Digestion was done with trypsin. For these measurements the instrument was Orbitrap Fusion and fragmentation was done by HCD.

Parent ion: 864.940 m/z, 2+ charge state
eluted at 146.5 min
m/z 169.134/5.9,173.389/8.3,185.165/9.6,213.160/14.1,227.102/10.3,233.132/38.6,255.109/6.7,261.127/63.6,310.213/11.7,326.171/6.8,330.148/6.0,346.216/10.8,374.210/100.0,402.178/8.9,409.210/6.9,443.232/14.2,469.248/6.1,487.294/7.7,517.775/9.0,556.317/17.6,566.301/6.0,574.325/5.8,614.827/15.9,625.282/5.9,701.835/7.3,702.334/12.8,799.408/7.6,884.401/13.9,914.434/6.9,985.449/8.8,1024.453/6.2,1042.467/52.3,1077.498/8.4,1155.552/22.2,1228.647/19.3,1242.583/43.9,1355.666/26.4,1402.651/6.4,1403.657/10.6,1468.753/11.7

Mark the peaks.
233.132 [a2], 261.127 [b2], 310.213 [b3-CH4SO], 346.216 [a3], 374.210 [b3], 409.210 [y3], 487.294 [b4], 556.317 [b5-H2O], 574.325 [b5], 625.282 [y5], 884.401 [y8], 985.449 [y9], 1024.453 [y10-H2O], 1042.467 [y10], 1155.552 [y11], 1242.583 [y12], 1355.666 [y13], 1468.753 [y14]

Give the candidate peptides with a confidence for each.
#1 M(ox)LLLSLGTGTTSEFDK (confidence 0.99)
Probable second peptide in the scan: LVLPEVYDQDGNPLR [z=2] - 213.160 [b2], 799.408 [y7], 914.434 [y8], 1077.498 [y9], 1402.651 [y12]